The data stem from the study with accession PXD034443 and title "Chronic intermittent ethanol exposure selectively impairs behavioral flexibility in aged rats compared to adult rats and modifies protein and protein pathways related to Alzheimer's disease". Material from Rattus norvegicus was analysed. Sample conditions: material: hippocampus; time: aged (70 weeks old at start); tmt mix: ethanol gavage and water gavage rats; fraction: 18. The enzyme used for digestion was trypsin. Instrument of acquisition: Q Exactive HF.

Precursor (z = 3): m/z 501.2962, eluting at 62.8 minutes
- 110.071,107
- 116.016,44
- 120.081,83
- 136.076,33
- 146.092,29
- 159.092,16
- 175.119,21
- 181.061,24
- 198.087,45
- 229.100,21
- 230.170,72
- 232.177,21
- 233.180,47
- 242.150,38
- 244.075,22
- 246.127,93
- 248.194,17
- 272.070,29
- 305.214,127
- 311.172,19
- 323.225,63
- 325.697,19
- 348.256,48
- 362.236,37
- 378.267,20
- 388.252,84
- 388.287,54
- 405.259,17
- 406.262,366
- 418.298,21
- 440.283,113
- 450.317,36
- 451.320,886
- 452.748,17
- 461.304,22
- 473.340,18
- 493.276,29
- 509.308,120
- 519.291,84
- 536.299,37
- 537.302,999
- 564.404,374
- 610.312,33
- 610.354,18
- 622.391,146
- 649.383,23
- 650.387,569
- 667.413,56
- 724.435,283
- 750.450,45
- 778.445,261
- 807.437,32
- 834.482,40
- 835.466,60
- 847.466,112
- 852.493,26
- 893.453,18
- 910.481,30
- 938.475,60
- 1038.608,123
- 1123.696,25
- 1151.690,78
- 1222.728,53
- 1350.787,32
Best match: [TMTpro]-TMLQC[Carbamidomethyl]LK[TMTpro], probability 99%
Mods: a TMTpro tag on the N-terminus, carbamidomethylation on C5 and a TMTpro tag on K7 | Chemical formula: C53[13C]14H118N12[15N]4O17S2 | Calculated monoisotopic mass: 1500.8653 Da | Precursor mass error: +1.0 ppm | Bond coverage: 6 of 6 | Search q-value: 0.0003 | Source protein: Golgi apparatus protein 1 (Glg1, Q62638) | Protein positions: 891-897 | Residues the ladder does not order: none
Fragment annotation:
- 110.071,107 (?)
- 116.016,44 (?)
- 120.081,83 (?)
- 136.076,33 (?)
- 146.092,29 (?)
- 159.092,16 (?)
- 175.119,21 (?)
- 181.061,24 (?)
- 198.087,45 (?)
- 229.100,21 (?)
- 230.170,72 (?)
- 232.177,21 (?)
- 233.180,47 (?)
- 242.150,38 (int LQ)
- 244.075,22 (?)
- 246.127,93 (?)
- 248.194,17 (?)
- 272.070,29 (?)
- 305.214,127 (intact tag)
- 311.172,19 (?)
- 323.225,63 (?)
- 325.697,19 (?)
- 348.256,48 (?)
- 362.236,37 (?)
- 378.267,20 (a1)
- 388.252,84 (?)
- 388.287,54 (?)
- 405.259,17 (?)
- 406.262,366 (b1)
- 418.298,21 (?)
- 440.283,113 (?)
- 450.317,36 (?)
- 451.320,886 (y1)
- 452.748,17 (?)
- 461.304,22 (?)
- 473.340,18 (?)
- 493.276,29 (?)
- 509.308,120 (a2)
- 519.291,84 (b2-H2O)
- 536.299,37 (?)
- 537.302,999 (b2)
- 564.404,374 (y2)
- 610.312,33 (?)
- 610.354,18 (?)
- 622.391,146 (a3)
- 649.383,23 (?)
- 650.387,569 (b3)
- 667.413,56 (?)
- 724.435,283 (y3)
- 750.450,45 (a4)
- 778.445,261 (b4)
- 807.437,32 (?)
- 834.482,40 (y4-H2O)
- 835.466,60 (y4-NH3)
- 847.466,112 (?)
- 852.493,26 (y4)
- 893.453,18 (?)
- 910.481,30 (a5)
- 938.475,60 (b5)
- 1038.608,123 (?)
- 1123.696,25 (?)
- 1151.690,78 (?)
- 1222.728,53 (?)
- 1350.787,32 (?)